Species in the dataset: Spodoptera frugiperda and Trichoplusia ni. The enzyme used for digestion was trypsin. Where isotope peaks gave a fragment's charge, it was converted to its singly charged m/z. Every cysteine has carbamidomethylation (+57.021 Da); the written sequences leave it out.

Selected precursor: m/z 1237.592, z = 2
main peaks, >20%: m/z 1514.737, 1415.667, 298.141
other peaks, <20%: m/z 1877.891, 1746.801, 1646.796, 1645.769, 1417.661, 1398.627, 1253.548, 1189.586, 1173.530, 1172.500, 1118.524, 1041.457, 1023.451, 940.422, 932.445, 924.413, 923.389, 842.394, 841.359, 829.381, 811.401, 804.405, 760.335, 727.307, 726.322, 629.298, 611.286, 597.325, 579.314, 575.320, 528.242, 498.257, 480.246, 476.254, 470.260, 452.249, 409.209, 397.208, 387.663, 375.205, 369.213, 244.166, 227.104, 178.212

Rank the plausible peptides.
SLPEAVMTMVPEAWQNDVTMPK
Probability correct: 0.99
Competing matches: -

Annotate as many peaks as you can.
{"227.10": "int. PE", "244.17": "y2", "298.14": "int. PEA", "375.21": "y3", "397.21": "int. PEAV", "409.21": "b4-18", "470.26": "a5", "476.25": "y4", "480.25": "b5-18", "498.26": "b5", "575.32": "y5", "579.31": "b6-18", "597.33": "b6", "629.30": "int. PEAVMT", "726.32": "int. PEAWQN", "804.41": "y7", "811.40": "b8-18", "932.45": "y8", "1118.52": "y9", "1189.59": "y10", "1398.63": "y12-17", "1415.67": "y12", "1514.74": "y13", "1645.77": "y14", "1746.80": "y15", "1877.89": "y16"}